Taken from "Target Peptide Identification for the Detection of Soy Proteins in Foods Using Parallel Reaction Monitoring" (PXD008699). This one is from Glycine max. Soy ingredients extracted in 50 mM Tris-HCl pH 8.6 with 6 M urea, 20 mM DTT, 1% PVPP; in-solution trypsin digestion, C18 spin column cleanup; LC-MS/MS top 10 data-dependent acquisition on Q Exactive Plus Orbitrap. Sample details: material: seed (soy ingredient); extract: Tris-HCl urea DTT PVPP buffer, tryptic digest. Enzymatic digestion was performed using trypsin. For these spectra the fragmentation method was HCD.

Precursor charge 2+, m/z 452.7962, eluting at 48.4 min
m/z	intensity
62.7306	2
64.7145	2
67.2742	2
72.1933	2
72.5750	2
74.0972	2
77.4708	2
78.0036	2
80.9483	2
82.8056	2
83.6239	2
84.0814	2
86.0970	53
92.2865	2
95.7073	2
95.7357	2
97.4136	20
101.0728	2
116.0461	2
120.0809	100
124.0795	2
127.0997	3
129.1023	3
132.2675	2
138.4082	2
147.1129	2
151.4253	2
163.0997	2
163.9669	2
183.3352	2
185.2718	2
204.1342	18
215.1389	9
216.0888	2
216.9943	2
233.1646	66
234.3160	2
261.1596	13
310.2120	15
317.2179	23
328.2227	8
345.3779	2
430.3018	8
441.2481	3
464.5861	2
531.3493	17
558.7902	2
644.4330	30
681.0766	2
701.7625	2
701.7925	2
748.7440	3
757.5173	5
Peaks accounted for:
m/z 147.1129: y1
m/z 204.1342: y2
m/z 317.2179: y3
m/z 430.3018: y4
m/z 531.3493: y5
m/z 644.4330: y6
m/z 757.5173: y7
m/z 261.1596: b2
m/z 129.1023: y1-H2O
m/z 233.1646: a2
m/z 215.1389: int LT
m/z 310.2120: int LLT-H2O
m/z 328.2227: int LLT
m/z 84.0814: imm(K-NH3)
m/z 86.0970: imm(L/I)
m/z 120.0809: imm(F)
Call: FLLTLLGK - 0.99
Chemical formula: C45H77N9O10 | Share of listed intensity explained: 80% | Bond coverage: 7 of 7 | Observed mass: 903.578 Da | Residues the ladder does not order: none